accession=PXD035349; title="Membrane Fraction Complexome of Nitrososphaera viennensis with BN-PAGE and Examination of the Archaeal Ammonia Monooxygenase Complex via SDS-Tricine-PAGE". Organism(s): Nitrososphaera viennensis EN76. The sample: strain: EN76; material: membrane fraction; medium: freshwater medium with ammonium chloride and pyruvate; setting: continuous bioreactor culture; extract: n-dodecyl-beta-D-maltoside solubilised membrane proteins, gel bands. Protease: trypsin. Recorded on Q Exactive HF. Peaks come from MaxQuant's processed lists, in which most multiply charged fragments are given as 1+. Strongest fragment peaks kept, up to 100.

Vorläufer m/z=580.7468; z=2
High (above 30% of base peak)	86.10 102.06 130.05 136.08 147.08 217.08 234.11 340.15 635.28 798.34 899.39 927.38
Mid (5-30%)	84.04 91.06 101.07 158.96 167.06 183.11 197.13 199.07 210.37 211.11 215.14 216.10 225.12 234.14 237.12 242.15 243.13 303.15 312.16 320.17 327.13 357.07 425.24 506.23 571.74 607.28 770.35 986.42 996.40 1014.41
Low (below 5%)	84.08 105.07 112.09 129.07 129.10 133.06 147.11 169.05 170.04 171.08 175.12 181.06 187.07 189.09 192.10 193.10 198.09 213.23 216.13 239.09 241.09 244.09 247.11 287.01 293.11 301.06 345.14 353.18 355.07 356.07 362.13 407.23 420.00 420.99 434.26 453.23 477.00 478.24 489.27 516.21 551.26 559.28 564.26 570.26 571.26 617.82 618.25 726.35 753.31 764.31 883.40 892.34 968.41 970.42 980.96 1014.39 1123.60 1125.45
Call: YRGEEYESQ (confidence 0.99)
Calculated mass: 1159.4782 Da; Mass error: +0.7 ppm; Matched intensity: 63%; Source protein: Uncharacterized protein (NVIE_022400, A0A060HSR2); Taxon: Nitrososphaera viennensis; Precursor neutral mass: 1159.479 Da
Assigned peaks: 927.38 [b7], 147.08 [y1], 234.11 [y2], 899.39 [a7], 635.28 [b5], 130.05 [y1-NH3], 798.34 [b6], 136.08 [imm. Y], 102.06 [imm. E], 217.08 [y2-NH3], 1014.41 [b8], 770.35 [a6], 986.42 [a8], 996.40 [b8-H2O], 84.04 [imm. E-H2O], 101.07 [imm. Q], 216.10 [y2-H2O], 506.23 [b4], 303.15 [b2-NH3], 607.28 [a5], 571.74 [precursor-H2O++], 320.17 [b2], 345.14 [y3-H2O], 129.07 [y1-H2O], 293.11 [internal-EY], 112.09 [imm. R-NH3], 478.24 [a4], 187.07 [internal-GE], 618.25 [b5-NH3]